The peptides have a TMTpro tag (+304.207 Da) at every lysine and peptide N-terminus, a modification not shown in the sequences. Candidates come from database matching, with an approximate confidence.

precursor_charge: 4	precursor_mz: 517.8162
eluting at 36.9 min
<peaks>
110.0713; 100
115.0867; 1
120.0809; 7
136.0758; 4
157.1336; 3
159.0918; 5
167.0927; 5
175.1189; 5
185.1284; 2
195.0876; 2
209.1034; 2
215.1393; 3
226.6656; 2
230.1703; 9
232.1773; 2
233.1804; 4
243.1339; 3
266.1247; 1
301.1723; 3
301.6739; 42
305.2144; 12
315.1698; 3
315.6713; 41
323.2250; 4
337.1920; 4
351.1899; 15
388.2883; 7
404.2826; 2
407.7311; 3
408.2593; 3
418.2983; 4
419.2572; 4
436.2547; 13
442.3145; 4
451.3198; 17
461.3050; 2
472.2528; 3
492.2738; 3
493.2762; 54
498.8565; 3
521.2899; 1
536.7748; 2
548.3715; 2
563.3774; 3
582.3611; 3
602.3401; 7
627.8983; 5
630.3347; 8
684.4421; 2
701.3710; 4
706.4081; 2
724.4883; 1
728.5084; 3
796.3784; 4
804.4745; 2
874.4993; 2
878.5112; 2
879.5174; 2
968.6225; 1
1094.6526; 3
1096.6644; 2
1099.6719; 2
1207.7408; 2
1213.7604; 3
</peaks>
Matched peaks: imm. H = 110.0713 | b2 = 493.2762 | b3++ = 315.6713 | y1 = 451.3198 | b4++ = 351.1899 | b1 = 436.2547 | cleaved tag = 305.2144 | b3 = 630.3347 | a3 = 602.3401 | y5++ = 627.8983 | internal GH-CO = 167.0927 | y2++ = 442.3145 | b4 = 701.3710 | internal AL-CO = 157.1336 | a1 = 408.2593 | b6++ = 472.2528 | y3++ = 498.8565 | y4++ = 563.3774 | internal LE = 243.1339 | b5++ = 407.7311 | internal LE-CO = 215.1393 | y6++ = 684.4421 | internal HA = 209.1034 | b7++ = 536.7748 | internal GH = 195.0876 | internal EEIK = 804.4745 | internal AL = 185.1284 | internal GHA = 266.1247
Potential peptides:
1. MGHALEEIKK, probability 99%
Mods: only the fixed ones | Elemental formula: C74[13C]21H161N17[15N]6O24S | Explained intensity: 68% | Bonds covered: 9 of 9 | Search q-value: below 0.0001 | Organism: Homo sapiens

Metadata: The sample is from Homo sapiens. The sample: strain: LNCaP; material: nuclear lysate. Proteins were proteolysed with trypsin. The measurements used Orbitrap Exploris 480 as the mass spectrometer and HCD for fragmentation.